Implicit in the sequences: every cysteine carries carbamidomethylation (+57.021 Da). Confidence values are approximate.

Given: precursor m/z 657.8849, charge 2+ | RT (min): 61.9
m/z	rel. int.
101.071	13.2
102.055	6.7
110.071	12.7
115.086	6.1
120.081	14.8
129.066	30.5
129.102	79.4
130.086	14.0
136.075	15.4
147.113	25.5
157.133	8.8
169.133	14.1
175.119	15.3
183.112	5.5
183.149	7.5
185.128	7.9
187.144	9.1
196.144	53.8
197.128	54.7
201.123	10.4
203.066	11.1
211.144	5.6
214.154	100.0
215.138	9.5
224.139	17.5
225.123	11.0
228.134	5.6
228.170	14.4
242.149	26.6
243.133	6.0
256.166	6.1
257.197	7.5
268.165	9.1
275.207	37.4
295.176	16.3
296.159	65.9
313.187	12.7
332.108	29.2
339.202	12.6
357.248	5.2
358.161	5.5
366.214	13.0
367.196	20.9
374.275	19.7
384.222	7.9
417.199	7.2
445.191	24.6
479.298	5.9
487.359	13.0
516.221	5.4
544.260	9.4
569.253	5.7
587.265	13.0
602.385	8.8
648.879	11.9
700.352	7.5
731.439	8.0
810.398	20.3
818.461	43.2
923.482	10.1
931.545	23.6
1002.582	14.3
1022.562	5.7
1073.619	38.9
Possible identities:
  QIAALSEDIVKK - near certain
Modifications: none
Elemental formula: C58H103N15O19
Theoretical neutral mass: 1313.7555 Da
Cleavages seen: 10 of 11
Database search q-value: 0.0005
Identified fragments: a2 (214.154); y1-H2O (129.102); b3-NH3 (296.159); y7 (818.461); y10 (1073.619); y2 (275.207); int SED (332.108); b2 (242.149); y1 (147.113); int LSED (445.191); y8 (931.545); b4-NH3 (367.196); b8-H2O (810.398); y3 (374.275); b2-H2O (224.139); b3-H2O (295.176); int VK (228.170); y9 (1002.582); y1-NH3 (130.086); a1 (101.071); y6 2+ (366.214); y4 (487.359); b3 (313.187); precursor-H2O 2+ (648.879); b2-NH3 (225.123); int LS (201.123); b9-H2O (923.482); y5 (602.385); int IA-CO (157.133); int IA (185.128); b4 (384.222); y2-H2O (257.197); imm. E (102.055); int IAA (256.166); b5-H2O (479.298); int EDI (358.161); int LS-H2O (183.112); y3-NH3 (357.248)

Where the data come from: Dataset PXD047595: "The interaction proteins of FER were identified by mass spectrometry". Sample: Arabidopsis thaliana. Immunoprecipitation-mass spectrometry was used to identify proteins interacting with the receptor-like kinase FERONIA in Arabidopsis, using FER-GFP transgenic plants. A control pull-down was compared with FER-GFP pull-downs at 0 h and 6 h. The sample: genotype: FER-GFP transgenic; treatment: FER-GFP pull-down. Peptides were produced with trypsin as the protease. Instrument: Q Exactive Plus, HCD.